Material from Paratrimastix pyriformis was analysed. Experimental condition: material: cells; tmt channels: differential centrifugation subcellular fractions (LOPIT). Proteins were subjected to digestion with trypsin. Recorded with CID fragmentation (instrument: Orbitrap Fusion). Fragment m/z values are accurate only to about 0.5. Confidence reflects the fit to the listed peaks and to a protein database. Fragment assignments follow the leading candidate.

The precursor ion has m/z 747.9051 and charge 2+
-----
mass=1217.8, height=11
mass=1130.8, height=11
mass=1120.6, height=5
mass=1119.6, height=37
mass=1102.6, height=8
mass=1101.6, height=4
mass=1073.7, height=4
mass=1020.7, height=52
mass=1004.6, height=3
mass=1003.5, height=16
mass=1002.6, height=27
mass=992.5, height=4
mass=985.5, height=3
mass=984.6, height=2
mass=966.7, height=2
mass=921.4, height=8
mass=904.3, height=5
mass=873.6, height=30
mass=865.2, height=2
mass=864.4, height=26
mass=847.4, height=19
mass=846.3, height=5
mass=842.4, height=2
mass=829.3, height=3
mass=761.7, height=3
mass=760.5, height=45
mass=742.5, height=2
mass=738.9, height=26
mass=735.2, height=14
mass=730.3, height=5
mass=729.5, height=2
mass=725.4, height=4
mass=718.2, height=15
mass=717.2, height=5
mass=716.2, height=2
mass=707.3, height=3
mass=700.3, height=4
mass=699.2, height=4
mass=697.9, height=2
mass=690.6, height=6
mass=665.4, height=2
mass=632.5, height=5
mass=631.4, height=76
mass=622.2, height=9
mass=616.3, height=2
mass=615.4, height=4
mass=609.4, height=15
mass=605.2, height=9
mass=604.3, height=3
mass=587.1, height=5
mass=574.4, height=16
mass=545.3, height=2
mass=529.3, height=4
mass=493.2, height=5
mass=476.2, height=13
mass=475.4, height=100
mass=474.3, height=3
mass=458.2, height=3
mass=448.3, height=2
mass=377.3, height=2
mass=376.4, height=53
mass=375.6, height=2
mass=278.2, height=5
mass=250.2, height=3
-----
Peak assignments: 250.2 a2, 278.2 b2, 376.4 y1, 377.3 y1 iso1, 475.4 y2, 493.2 b5, 574.4 y3, 604.3 b6-18, 605.2 b6-17, 609.4 y10^2+, 622.2 b6, 631.4 y4, 632.5 y4 iso1, 718.2 b7-17, 735.2 b7, 738.9 p-18^2+, 742.5 y5-18, 760.5 y5, 846.3 b8-18, 847.4 b8-17, 864.4 b8, 865.2 b8 iso1, 873.6 y6, 904.3 b9-17, 921.4 b9, 984.6 y7-18, 985.5 y7-17, 992.5 a10, 1002.6 y7, 1020.7 b10, 1073.7 y8, 1101.6 b11-18, 1102.6 b11-17, 1119.6 b11, 1120.6 b11 iso1, 1130.8 y9, 1217.8 y10
Proposed sequence: NYSGAELEGVVK[TMT6plex]
Assignment confidence: good, 85%
Other possibilities: NYSGAEIEGVVK[TMT6plex] - speculative, 15%
Formula: C63[13C]4H108N15[15N]O22; Theoretical neutral mass: 1493.7929 Da; Precursor mass error: +1.9 ppm; Matched intensity: 86%; Bond coverage: 10 of 11; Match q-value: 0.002; Observed mass: 1493.796 Da; Order taken from the database: N1-Y2